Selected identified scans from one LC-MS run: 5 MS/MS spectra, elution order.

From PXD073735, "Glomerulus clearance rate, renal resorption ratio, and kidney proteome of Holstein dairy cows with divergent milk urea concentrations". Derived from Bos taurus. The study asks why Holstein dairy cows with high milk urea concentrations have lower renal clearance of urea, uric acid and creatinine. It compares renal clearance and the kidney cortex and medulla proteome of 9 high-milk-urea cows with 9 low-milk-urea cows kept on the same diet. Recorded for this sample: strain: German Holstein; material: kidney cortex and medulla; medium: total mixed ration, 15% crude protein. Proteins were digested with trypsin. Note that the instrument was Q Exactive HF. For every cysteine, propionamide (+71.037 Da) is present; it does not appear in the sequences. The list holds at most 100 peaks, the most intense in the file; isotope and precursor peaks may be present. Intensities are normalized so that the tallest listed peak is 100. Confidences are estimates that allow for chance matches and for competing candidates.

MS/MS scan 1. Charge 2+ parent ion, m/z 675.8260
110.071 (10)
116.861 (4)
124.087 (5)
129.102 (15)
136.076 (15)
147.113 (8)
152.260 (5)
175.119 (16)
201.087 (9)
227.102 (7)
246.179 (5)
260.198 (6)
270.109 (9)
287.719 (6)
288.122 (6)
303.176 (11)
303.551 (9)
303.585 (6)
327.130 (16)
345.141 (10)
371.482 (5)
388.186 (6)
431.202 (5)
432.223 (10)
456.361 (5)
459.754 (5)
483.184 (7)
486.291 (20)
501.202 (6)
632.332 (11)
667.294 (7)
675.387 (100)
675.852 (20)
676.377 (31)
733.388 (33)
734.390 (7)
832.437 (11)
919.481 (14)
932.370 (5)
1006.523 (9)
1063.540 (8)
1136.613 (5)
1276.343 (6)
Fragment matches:
733.388  y7
327.130  b4-H2O
175.119  y1
919.481  y9
832.437  y8
632.332  y6
303.176  y3
432.223  y4
345.141  b4
1006.523  y10
270.109  b3-H2O
201.087  b2
1063.540  y11
734.390  y7 isotope
501.202  b6-H2O
288.122  b3
Peptide matches: {"(+27.99)-TASGSSVTSLEGAR": "90%"}
Matched intensity: 36%
Cleavages seen: 10 of 13
Protein: Protein NDRG1 (NDRG1, Q3SYX0)
Protein positions: 328-341
Precursor neutral mass: 1349.637 Da

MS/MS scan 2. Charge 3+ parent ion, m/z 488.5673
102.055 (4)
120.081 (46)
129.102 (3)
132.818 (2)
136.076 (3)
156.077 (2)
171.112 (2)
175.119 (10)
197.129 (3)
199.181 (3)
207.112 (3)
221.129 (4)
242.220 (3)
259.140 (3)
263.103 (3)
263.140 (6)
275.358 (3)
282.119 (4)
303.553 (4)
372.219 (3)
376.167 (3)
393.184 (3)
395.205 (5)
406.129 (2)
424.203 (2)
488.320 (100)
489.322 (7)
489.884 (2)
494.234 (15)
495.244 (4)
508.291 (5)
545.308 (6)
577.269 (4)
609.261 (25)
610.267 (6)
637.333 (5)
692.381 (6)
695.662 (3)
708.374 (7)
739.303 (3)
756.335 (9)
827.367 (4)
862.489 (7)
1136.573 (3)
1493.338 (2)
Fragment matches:
120.081  F immonium
609.261  y4
494.234  y3
175.119  y1
756.335  y5
708.374  b7
610.267  y4 isotope
395.205  b4
508.291  b5
637.333  b6
102.055  E immonium
827.367  y6
282.119  b3
376.167  y2-NH3
739.303  y5-NH3
263.103  int FD
393.184  y2
Peptide matches: {"GHSLIEAFDTW(+31.99)R": "90%"}
Matched intensity: 44%
Cleavages seen: 9 of 11
Protein: Dihydropyrimidinase (DPYS, E1BFN6)
Protein positions: 144-155
Precursor neutral mass: 1462.680 Da

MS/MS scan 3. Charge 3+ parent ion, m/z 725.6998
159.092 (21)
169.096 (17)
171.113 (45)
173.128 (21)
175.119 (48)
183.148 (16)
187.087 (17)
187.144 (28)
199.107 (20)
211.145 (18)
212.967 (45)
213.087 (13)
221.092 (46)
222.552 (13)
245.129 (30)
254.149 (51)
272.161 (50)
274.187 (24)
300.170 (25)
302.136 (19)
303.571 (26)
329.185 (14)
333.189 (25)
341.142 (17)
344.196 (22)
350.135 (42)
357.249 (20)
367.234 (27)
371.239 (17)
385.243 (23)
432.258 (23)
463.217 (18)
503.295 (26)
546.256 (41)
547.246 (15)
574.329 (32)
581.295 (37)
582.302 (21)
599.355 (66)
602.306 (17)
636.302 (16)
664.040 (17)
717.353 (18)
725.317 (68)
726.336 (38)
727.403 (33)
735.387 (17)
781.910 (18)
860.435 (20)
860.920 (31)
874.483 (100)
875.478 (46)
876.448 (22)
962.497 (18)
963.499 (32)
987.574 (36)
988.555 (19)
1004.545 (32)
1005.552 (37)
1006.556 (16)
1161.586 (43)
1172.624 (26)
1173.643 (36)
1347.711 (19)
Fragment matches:
175.119  y1
1161.586  y12
546.256  int PFVSD
581.295  y12^2+
574.329  y6
963.499  y10
503.295  y5
333.189  y3
300.170  b2
432.258  y4
876.448  y9
344.196  int PFV
159.092  W immonium
302.136  int VSD
Peptide matches: {"LWPFVSDPAPTSSSQAAVSAR with an M+1 precursor": "90%"}
Matched intensity: 22%
Cleavages seen: 9 of 20
Protein: Syntaxin-binding protein 1 (STXBP2, F1MHC2)
Protein positions: 498-518
Precursor neutral mass: 2174.078 Da (M+1 peak)

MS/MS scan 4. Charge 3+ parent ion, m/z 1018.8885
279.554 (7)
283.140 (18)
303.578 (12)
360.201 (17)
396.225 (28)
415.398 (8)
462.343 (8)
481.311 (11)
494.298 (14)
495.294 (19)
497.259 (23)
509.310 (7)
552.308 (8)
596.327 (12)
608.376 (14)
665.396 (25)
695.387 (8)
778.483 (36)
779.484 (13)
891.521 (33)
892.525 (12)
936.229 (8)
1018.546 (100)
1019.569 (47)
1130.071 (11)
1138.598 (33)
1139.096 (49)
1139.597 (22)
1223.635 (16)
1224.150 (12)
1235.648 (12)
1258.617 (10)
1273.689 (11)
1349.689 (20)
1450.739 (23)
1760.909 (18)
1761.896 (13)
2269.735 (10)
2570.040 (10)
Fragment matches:
1139.096  y22^2+ isotope
778.483  b9
1138.598  y22^2+
891.521  y8
396.225  b5
665.396  b8
497.259  y4
1450.739  y13
1139.597  y22^2+ 2nd isotope
1349.689  y12
495.294  int PGGAIV
283.140  int PGGA
1760.909  y17
360.201  y3
1223.635  y24^2+
608.376  b7
779.484  b9 isotope
596.327  y5
1235.648  y11
892.525  y8 isotope
481.311  a6
1130.071  y22-NH3^2+
695.387  y6
509.310  b6
Peptide matches: {"LPGGAIVGIPASFLGGPVTNTDQPVVVHGQR with an M+1 precursor": "90%"}
Matched intensity: 63%
Cleavages seen: 14 of 30
Protein: Transmembrane protein 177 (TMEM177, E1BDP4)
Protein positions: 98-128
Precursor neutral mass: 3053.644 Da (M+1 peak)

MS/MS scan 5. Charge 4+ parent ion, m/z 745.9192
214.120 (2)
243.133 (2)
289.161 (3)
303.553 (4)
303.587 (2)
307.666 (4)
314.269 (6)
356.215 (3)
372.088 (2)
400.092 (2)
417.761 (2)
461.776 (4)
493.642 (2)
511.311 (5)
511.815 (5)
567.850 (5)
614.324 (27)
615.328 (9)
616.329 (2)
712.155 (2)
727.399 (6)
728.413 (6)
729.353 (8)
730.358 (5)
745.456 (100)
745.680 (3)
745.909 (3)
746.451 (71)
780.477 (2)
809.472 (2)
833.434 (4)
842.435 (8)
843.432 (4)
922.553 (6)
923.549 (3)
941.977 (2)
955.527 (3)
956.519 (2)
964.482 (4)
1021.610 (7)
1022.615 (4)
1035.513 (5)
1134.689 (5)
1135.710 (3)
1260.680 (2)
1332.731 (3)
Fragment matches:
614.324  y5
615.328  y5 isotope
729.353  y6
842.435  y7
1021.610  b10
922.553  b9
730.358  y6 isotope
511.311  b10^2+
1134.689  b11
511.815  b10^2+ isotope
567.850  b11^2+
1022.615  b10 isotope
461.776  b9^2+
843.432  y7 isotope
307.666  y5^2+
923.549  b9 isotope
356.215  int LLE
289.161  y2
955.527  y8
1260.680  y11
616.329  y5 2nd isotope
243.133  int LE
809.472  b8
214.120  b2
Peptide matches: {"NVLRPGTALVLLEAQAATGFLIDPVENR with an M+3 precursor": "90%"}
Matched intensity: 35%
Cleavages seen: 11 of 27
Protein: Epiplakin 1 (EPPK1, A0A3Q1LMV9)
Protein positions: 1593-1620
Precursor neutral mass: 2979.648 Da (M+3 peak)